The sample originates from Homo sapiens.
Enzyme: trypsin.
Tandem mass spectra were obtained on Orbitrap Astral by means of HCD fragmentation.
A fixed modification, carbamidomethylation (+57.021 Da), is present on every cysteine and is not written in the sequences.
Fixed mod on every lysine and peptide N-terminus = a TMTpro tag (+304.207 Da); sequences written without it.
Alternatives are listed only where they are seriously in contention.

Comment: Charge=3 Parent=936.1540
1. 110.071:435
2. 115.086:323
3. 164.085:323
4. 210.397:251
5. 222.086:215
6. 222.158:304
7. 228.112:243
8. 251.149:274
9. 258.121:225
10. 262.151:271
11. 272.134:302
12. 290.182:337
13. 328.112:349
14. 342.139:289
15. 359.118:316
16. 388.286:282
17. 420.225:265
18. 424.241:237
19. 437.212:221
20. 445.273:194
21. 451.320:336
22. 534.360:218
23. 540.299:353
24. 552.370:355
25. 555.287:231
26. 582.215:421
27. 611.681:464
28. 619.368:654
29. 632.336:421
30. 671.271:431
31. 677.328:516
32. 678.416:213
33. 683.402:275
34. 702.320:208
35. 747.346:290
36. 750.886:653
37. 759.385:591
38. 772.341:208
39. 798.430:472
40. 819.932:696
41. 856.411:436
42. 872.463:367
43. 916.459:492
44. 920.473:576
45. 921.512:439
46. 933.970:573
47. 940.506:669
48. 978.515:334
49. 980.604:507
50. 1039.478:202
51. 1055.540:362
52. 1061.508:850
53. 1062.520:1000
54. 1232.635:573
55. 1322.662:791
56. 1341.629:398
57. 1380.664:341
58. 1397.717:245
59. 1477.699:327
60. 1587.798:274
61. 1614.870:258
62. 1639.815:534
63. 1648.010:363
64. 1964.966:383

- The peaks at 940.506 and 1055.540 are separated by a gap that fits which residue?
  That is a gap of 115.034, so it matches aspartate (D) (residue mass 115.027).

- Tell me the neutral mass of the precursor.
  2805.440 Da, from (m/z − 1.00728) × 3.

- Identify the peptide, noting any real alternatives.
  NKEDQYDHLDAADMTK (confident, 99%)

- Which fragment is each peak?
  110.071 is imm(H), 437.212 is int. HLDA, 451.320 is y1+, 534.360 is y2-H2O+, 552.370 is y2+, 683.402 is y3+, 798.430 is y4+, 819.932 is b8++, 856.411 is y12++, 933.970 is b10++, 940.506 is y6+, 980.604 is b3+, 1055.540 is y7+, 1062.520 is b13++

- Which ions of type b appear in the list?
  b3, b8, b10 and b13.

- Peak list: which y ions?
  y1, y2, y3, y4, y6, y7 and y12.